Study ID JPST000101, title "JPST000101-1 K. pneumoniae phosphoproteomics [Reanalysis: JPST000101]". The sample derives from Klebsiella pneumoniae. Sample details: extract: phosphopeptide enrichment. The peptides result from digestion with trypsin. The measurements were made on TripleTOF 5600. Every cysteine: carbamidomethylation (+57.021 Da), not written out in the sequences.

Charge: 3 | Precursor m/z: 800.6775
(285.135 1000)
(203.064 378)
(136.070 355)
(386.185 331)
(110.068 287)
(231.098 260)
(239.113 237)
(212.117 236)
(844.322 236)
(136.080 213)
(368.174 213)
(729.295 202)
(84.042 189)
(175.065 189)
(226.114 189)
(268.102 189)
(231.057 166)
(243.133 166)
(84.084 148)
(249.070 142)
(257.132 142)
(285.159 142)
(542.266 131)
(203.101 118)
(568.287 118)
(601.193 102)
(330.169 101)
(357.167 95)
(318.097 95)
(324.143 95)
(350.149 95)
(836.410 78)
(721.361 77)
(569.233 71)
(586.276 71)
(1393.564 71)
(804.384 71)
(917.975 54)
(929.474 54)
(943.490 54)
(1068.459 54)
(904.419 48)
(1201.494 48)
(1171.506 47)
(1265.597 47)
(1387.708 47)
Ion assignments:
285.135,b(2)
386.185,b(3)
368.174,b(3)-H2O
231.057,y(2)-H2O
249.070,y(2)
568.287,b(5)-H2O
318.097,y(3)-H2O
721.361,b(14)++
Best hit: FHTLSGGKPQMEGADDYTESDD, low, 60%; none of these, low, 40%